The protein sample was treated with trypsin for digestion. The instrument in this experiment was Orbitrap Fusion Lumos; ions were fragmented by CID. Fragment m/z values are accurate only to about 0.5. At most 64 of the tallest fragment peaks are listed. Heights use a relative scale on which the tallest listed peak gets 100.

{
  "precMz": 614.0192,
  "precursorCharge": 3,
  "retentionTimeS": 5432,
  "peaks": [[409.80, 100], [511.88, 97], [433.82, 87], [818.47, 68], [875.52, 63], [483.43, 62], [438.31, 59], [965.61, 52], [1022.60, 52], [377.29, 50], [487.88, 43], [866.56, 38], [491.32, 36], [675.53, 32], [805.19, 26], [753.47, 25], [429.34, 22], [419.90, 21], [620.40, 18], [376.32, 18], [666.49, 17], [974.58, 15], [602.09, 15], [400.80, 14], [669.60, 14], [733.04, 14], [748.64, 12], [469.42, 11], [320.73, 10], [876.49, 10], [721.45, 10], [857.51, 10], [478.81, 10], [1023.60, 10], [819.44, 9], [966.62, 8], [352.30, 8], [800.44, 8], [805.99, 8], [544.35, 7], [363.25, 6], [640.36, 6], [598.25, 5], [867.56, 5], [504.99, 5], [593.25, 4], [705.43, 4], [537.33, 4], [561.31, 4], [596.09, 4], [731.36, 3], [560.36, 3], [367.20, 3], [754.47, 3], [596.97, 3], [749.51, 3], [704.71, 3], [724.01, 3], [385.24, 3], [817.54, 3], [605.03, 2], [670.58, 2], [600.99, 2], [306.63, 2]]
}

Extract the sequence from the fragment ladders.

The neutral mass of the precursor (m/z 614.0192, 3+) is 1839.036 Da.

y ions, from the C-terminus, starting at water plus a proton (19.018):
y1 376.32: +357.30 = K(+229.16)
y2 491.32: +115.00 = D
y3 620.40: +129.08 = E
y4 721.45: +101.05 = T
y5 818.47: +97.02 = P
y6 875.52: +57.05 = G
y7 974.58: +99.06 = V
From the final y ion to the whole peptide (MH+): 865.46 = a stretch that the mass alone does not identify

b series (read from the N-terminus; start 1.007, a proton):
b1 367.20: +366.19 = H with the terminal +229.16
b3 640.36: +273.16 = a gap (could be C(+57.02) + L/I, or S + W, in either order)
b4 753.47: +113.11 = L/I
b5 866.56: +113.09 = L/I
b6 965.61: +99.05 = V
b7 1022.60: +56.99 = G

So far the sequence reads [TMT6plex]-H<273.16>LLVGPTEDK[TMT6plex], with masses in place of the unread parts. L is written for L/I.

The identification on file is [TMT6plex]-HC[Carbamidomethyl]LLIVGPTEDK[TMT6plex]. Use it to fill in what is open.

The gap of 273.16 is C[Carbamidomethyl]L, calculated 273.115.
Total: 1839.033 Da calculated, 1839.036 Da from the precursor.

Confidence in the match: near certain, 99%
Peak identities: y1 376.32; y2 491.32; y3 620.40; y4 721.45; y5 818.47; y5++ 409.80; y6 875.52; y6++ 438.31; y7 974.58; y7++ 487.88; y8++ 544.35; y9++ 600.99; b1 367.20; b3 640.36; b3++ 320.73; b4 753.47; b4++ 377.29; b5 866.56; b5++ 433.82; b6 965.61; b6++ 483.43; b7 1022.60; b7++ 511.88; b8++ 560.36; b10++ 675.53; b11++ 733.04; y5-H2O 800.44; y6-H2O 857.51; y6-H2O++ 429.34; y7-H2O++ 478.81; b9-H2O++ 602.09; b10-H2O++ 666.49; b4 13C 754.47; y5 13C 819.44; b5 13C 867.56; y6 13C 876.49; b6 13C 966.62; b7 13C 1023.60